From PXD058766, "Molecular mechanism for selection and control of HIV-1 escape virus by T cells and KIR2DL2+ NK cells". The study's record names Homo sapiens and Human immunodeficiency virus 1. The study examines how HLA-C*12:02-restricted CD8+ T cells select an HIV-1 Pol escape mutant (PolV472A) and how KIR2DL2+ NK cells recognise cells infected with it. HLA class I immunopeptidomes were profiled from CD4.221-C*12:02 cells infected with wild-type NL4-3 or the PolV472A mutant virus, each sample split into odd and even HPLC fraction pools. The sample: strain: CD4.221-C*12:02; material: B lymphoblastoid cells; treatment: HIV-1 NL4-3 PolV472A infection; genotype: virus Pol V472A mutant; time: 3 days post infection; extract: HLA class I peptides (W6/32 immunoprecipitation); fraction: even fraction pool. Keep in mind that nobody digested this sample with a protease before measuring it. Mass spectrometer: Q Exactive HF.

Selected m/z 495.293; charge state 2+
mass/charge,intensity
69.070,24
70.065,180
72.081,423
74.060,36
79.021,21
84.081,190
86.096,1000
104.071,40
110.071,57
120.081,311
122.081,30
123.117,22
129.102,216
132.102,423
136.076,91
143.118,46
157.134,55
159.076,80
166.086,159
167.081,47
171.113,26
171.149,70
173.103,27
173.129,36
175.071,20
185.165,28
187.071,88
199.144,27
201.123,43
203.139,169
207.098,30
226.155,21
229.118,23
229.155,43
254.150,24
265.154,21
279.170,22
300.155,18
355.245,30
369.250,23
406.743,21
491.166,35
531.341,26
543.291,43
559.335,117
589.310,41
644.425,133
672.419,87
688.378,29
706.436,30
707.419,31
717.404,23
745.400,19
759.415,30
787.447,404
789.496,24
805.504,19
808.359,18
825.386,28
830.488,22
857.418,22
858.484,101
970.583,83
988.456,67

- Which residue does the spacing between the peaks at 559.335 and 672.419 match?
  Here the gap is 113.084, a match for leucine or isoleucine (L/I) with its residue mass of 113.084.

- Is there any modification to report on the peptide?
  Nope.

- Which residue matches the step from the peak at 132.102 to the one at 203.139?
  Gap 71.037: alanine (A), residue mass 71.037.

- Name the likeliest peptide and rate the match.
  VVRGFIDAL
Posterior probability: 0.99

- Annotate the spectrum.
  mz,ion
72.081,V immonium
86.096,L/I immonium
120.081,F immonium
132.102,y1
159.076,int(DA-CO)
171.149,a2
187.071,int(DA)
199.144,b2
201.123,int(ID-CO)
203.139,y2
229.118,int(ID)
300.155,y3-H2O
355.245,b3
531.341,a5
559.335,b5
644.425,a6
672.419,b6
787.447,b7
830.488,a8
858.484,b8

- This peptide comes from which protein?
  Conserved oligomeric Golgi complex subunit 6 (COG6, Q9Y2V7, Homo sapiens), residues 277 to 285.

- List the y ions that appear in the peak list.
  y1 and y2.

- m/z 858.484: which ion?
  What appears at m/z 858.484 is b8, namely the first 8 residues (VVRGFIDA), charge 1+.

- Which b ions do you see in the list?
  b2, b3, b5, b6, b7 and b8.